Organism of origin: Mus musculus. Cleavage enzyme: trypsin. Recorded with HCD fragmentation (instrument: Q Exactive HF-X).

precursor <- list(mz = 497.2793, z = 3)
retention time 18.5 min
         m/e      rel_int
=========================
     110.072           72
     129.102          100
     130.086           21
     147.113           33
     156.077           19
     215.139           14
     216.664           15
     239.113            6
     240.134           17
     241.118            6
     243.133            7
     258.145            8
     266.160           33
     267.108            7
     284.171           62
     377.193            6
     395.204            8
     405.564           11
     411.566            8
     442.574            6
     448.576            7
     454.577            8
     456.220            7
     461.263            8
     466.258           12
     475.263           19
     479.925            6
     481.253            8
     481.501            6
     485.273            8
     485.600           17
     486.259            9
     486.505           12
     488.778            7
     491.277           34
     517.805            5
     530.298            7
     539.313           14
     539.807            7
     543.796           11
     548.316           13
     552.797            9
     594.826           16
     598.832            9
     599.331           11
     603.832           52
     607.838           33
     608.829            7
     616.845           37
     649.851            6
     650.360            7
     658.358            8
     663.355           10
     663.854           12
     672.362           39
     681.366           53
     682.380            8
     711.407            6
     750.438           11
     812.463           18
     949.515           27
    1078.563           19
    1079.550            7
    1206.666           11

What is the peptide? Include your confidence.
KEHTGRLVIGDHK
Probability: 99%
Runners-up: none close

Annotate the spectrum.
y1-H2O 129.102
immonium H 110.072
y2 284.171
y12++ 681.366
b11++ 603.832
b12++ 672.362
y11++ 616.845
parent-H2O+++ 491.277
y1 147.113
y2-H2O 266.160
y11-H2O++ 607.838
y1-NH3 130.086
b2-H2O 240.134
b11-H2O++ 594.826
y10-H2O++ 539.313
y10++ 548.316
b12-NH3++ 663.854
b11 1206.666
b12-H2O++ 663.355
y12+++ 454.577
b2 258.145
b8++ 461.263
y11+++ 411.566
b3 395.204
int EH 267.108
y10-NH3++ 539.807
y4 456.220
y6-H2O 650.360
b3-H2O 377.193
b2-NH3 241.118
int HT 239.113
b9++ 517.805